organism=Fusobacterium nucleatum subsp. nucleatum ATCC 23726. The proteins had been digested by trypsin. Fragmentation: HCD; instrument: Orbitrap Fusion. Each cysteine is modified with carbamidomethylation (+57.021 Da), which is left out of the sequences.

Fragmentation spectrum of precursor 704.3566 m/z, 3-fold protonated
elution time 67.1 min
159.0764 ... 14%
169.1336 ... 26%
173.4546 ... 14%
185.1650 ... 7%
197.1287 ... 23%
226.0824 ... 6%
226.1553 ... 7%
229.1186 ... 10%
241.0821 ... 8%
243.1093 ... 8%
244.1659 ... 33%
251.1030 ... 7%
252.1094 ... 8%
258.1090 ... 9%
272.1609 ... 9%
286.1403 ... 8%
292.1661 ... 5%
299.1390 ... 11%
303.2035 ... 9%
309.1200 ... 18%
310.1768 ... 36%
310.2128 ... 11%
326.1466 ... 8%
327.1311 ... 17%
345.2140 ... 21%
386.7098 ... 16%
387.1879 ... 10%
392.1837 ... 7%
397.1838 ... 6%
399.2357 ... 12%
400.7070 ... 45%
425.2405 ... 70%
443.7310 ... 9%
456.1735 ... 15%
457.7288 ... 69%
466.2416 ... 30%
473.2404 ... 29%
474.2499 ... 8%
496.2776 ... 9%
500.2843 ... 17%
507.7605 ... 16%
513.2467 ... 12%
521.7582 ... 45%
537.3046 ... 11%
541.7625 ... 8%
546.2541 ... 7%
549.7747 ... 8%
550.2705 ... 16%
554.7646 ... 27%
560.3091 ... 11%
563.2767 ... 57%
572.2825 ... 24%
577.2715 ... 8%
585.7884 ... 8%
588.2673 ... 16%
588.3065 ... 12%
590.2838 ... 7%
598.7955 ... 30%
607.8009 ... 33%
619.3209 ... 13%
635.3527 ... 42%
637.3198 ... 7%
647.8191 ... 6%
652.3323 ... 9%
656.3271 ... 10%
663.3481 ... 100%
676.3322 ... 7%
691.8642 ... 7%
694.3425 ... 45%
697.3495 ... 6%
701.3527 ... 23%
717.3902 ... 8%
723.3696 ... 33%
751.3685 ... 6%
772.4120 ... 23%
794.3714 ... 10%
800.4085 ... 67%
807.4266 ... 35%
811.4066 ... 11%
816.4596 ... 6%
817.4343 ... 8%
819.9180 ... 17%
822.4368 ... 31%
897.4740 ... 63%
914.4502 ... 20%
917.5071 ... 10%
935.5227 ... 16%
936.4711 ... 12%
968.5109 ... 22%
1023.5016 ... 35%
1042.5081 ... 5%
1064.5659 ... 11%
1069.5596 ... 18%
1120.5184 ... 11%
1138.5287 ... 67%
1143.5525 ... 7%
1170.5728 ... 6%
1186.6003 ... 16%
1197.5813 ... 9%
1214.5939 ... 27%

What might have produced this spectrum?
RLETYHNQTAPVLDYYK
Conf.: secure

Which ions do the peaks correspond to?
mz,ion
310.1768,y2
473.2404,y3
588.2673,y4
701.3527,y5
897.4740,y7
968.5109,y8
1069.5596,y9
399.2357,b3
500.2843,b4
663.3481,b5
800.4085,b6
400.7070,b6^2
914.4502,b7
457.7288,b7^2
1042.5081,b8
521.7582,b8^2
1143.5525,b9
572.2825,b9^2
1214.5939,b10
607.8009,b10^2
656.3271,b11^2
819.9180,b14^2
292.1661,y2-H2O
513.2467,b8-NH3^2
563.2767,b9-H2O^2
598.7955,b10-H2O^2
647.8191,b11-NH3^2
697.3495,b12-NH3^2
811.4066,b14-NH3^2
635.3527,a5
772.4120,a6
1186.6003,a10
169.1336,internal-PV-CO
197.1287,internal-PV
229.1186,internal-LD
243.1093,internal-NQ
252.1094,internal-HN
310.2128,internal-PVL
392.1837,internal-LDY
425.2405,internal-PVLD
588.3065,internal-PVLDY
751.3685,internal-PVLDYY
Another precursor seems to contribute: TGIDSELGYETPK/2 at m/z 705.35, with b2 159.0764, y2 244.1659, b3 272.1609, y3 345.2140, b4 387.1879, y5 637.3198, y6 694.3425, y7 807.4266, y8 936.4711, y9 1023.5016, y10 1138.5287